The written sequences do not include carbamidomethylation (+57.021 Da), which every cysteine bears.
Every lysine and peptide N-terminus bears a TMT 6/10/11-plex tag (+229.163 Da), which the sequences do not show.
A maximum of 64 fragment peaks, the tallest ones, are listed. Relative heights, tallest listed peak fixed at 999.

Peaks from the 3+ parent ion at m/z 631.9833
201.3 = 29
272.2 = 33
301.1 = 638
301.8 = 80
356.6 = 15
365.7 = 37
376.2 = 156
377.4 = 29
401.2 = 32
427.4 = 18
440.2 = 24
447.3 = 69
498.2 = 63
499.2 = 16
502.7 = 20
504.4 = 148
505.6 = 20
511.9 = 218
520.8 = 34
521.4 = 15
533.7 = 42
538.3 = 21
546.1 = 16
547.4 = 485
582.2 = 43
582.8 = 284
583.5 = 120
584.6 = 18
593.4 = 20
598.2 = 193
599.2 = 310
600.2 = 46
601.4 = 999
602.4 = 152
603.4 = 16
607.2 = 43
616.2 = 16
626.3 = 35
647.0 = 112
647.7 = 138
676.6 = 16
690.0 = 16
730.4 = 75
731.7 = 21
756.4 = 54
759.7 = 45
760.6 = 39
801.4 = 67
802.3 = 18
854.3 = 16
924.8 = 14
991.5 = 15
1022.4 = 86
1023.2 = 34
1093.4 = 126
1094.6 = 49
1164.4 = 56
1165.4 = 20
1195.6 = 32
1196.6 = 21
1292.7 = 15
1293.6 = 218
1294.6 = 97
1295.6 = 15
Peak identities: 601.4 -> y4, 301.1 -> a1 or y4++, 599.2 -> parent-H3PO4+++, 598.2 -> b4-NH3 or b11-H3PO4++, 376.2 -> y1, 602.4 -> y4 isotope, 504.4 -> y3, 583.5 -> y4-H2O, 647.0 -> b11++, 730.4 -> y5, 447.3 -> y2, 801.4 -> y6, 498.2 -> b9-H3PO4++, 582.2 -> b10++, 533.7 -> b10-H3PO4++, 365.7 -> y5++, 520.8 -> y9++, 401.2 -> y6++, 377.4 -> y1 isotope, 505.6 -> y3 isotope, 802.3 -> y6 isotope, 584.6 -> y4-H2O isotope, 1295.6 -> y12-H3PO4
Candidate peptides:
* VNGDAS[Phospho]PAAAEPGAK picked at isotope +1, probability 90%
Elemental formula: C72[13C]8H132N19[15N]2O29P
Precursor neutral mass: 1892.928 Da (M+1 peak)

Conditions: The sample derives from Mus musculus. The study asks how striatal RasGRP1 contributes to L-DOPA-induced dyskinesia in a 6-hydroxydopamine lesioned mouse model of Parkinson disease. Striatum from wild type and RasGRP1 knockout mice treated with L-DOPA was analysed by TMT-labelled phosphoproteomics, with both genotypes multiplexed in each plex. The peptides come from proteins digested with trypsin. Spectra were recorded on Orbitrap Fusion using CID fragmentation. MS2 resolution: low (0.5 m/z tolerance).